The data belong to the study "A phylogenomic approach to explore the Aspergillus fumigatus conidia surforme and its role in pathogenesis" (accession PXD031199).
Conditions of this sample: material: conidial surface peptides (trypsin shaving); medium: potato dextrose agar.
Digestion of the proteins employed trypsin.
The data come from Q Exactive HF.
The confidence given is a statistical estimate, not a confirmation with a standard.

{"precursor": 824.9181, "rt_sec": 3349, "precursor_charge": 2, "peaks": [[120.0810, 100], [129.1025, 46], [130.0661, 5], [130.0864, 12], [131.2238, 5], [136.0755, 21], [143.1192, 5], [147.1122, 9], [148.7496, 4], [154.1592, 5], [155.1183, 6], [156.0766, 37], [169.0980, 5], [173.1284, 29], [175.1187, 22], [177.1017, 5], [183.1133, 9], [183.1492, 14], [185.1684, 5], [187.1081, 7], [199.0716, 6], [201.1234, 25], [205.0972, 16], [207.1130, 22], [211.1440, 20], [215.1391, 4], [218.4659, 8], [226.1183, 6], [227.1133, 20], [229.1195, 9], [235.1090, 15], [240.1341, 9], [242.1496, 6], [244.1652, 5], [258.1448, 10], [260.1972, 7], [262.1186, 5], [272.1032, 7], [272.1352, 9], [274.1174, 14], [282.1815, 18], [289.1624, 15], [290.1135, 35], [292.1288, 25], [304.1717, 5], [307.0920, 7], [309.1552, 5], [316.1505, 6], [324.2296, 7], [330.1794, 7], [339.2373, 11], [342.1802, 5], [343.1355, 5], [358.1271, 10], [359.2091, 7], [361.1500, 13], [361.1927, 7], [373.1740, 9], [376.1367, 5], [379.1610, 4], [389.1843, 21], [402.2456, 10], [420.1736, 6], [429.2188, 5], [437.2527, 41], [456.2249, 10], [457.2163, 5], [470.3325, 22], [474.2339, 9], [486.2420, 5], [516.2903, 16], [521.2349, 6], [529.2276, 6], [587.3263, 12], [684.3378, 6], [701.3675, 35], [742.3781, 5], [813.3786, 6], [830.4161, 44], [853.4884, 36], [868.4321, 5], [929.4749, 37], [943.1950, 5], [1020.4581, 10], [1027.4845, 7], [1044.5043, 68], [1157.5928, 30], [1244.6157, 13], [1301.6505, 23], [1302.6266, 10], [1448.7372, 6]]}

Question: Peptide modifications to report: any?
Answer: No, nothing to report.

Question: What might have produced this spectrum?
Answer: LSFGSIDVENANINR
Confidence: 0.99

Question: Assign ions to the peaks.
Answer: 120.0810 (imm. F), 173.1284 (a2), 175.1187 (y1), 177.1017 (int. FG-CO), 183.1133 (b2-H2O), 201.1234 (b2), 205.0972 (int. FG), 207.1130 (int. SF-CO), 229.1195 (int. ID), 235.1090 (int. SF), 240.1341 (int. GSI-H2O), 258.1448 (int. GSI), 272.1352 (y2-NH3), 274.1174 (int. SFG-H2O), 289.1624 (y2), 292.1288 (int. SFG), 316.1505 (int. SID), 330.1794 (b3-H2O), 342.1802 (int. NIN), 373.1740 (int. GSID), 379.1610 (int. SFGS), 402.2456 (y3), 474.2339 (b5-H2O), 516.2903 (y4), 587.3263 (y5), 684.3378 (y6-NH3), 701.3675 (y6), 813.3786 (y7-NH3), 830.4161 (y7), 929.4749 (y8), 1027.4845 (y9-NH3), 1044.5043 (y9), 1157.5928 (y10), 1244.6157 (y11), 1301.6505 (y12)

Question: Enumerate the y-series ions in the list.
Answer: y1, y2, y3, y4, y5, y6, y7, y8, y9, y10, y11 and y12.

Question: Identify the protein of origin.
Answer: Neutral ceramidase (AFUA_1G06470, Q4WJC4, Aspergillus fumigatus), residues 203 to 217.